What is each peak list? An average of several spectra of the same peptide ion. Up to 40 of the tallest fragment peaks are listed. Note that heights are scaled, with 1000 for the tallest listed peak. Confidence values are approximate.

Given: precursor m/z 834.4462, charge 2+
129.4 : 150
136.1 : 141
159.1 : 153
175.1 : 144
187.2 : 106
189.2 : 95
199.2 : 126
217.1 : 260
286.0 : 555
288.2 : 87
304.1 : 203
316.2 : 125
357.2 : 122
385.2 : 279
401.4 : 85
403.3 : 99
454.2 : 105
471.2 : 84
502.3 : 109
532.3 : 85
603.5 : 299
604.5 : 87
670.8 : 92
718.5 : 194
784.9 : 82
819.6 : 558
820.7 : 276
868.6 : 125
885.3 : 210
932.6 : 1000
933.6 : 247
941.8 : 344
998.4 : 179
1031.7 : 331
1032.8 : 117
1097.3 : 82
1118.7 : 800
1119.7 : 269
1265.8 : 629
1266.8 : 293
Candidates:
1. SESVFSVITDTTILR - very strong
Mods: none
Formula: C73H122N18O26
Monoisotopic mass: 1666.8778 Da
Backbone bonds with an ion: 13 of 14
Residues whose order the peaks leave open: S1-E2
Explained peaks: 175.1 y1 | 189.2 a2 | 199.2 b2-H2O | 217.1 b2 | 286.0 b3-H2O | 288.2 y2 | 304.1 b3 | 385.2 b4-H2O | 401.4 y3 | 403.3 b4 | 502.3 y4 | 532.3 b5-H2O | 603.5 y5 | 604.5 y5 isotope | 718.5 y6 | 819.6 y7 | 820.7 y7 isotope | 932.6 y8 | 933.6 y8 isotope | 1031.7 y9 | 1032.8 y9 isotope | 1118.7 y10 | 1119.7 y10 isotope | 1265.8 y11 | 1266.8 y11 isotope

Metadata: Sampled organism(s): Zea mays. MS2 fragmentation method: HCD. Fragment tolerance: 0.5 m/z.